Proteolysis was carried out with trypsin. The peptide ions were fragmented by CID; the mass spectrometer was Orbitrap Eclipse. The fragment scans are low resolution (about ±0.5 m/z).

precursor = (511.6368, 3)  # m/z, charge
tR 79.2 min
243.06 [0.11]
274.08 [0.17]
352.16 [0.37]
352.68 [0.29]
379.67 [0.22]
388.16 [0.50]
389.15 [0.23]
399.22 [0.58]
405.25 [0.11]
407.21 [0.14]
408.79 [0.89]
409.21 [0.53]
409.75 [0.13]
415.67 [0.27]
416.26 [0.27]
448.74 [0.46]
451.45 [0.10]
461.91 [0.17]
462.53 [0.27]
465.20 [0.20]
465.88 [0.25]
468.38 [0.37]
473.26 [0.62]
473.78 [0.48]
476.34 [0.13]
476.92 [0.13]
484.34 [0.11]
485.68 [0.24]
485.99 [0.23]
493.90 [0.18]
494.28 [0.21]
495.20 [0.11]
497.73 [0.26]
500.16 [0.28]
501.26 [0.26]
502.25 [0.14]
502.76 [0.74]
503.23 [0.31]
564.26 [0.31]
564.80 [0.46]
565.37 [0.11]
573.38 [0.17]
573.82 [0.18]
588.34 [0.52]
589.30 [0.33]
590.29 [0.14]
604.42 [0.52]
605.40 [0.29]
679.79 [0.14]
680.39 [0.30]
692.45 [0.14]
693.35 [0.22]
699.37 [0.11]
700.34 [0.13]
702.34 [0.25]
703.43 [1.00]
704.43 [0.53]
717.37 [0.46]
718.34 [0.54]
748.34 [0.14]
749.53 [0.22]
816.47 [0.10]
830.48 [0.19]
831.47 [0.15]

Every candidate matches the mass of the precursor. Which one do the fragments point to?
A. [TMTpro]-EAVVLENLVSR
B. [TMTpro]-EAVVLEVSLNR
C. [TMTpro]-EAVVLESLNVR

Choose C, [TMTpro]-EAVVLESLNVR. Count of matched b and y ions: 8 for A, 8 for B and 11 for C.

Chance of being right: 99%
What each peak is: {"274.08": "y(2)", "388.16": "y(3)", "501.26": "y(4)", "588.34": "y(5)", "717.37": "y(6)", "830.48": "y(7)", "415.67": "y(7)(2+)", "465.20": "y(8)(2+)", "604.42": "b(3)", "703.43": "b(4)", "816.47": "b(5)", "408.79": "b(5)(2+)", "473.26": "b(6)(2+)", "573.38": "b(8)(2+)", "704.43": "b(4) iso1"}